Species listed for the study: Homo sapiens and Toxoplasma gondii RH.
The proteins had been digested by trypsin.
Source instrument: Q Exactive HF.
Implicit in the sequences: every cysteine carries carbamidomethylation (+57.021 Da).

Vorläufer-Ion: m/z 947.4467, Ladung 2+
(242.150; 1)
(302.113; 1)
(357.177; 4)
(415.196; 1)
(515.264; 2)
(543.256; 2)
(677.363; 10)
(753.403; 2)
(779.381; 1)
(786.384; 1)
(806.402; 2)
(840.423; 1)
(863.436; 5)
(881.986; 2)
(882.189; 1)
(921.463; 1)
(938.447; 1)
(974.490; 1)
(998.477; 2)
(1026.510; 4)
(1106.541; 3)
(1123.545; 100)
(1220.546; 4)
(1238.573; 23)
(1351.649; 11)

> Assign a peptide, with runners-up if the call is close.
LQDWIDPYGEPELYR
P(correct): 0.90

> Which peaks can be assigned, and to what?
m/z 242.15: b2
m/z 302.11: internal DW
m/z 357.18: b3
m/z 415.20: internal DWI
m/z 515.26: a4
m/z 543.26: b4
m/z 677.36: y5
m/z 806.40: y6
m/z 863.44: y7
m/z 938.45: prec-H2O++
m/z 1123.55: y9
m/z 1238.57: y10
m/z 1351.65: y11

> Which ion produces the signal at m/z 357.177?
The annotation at m/z 357.177 is b3, which stands for the first 3 residues (LQD), charge 1+.

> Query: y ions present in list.
y5, y6, y7, y9, y10 and y11.

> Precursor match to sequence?
The theoretical value, m/z 947.4545, yields a relative error of -8.2 ppm.

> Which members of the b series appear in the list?
b2, b3 and b4.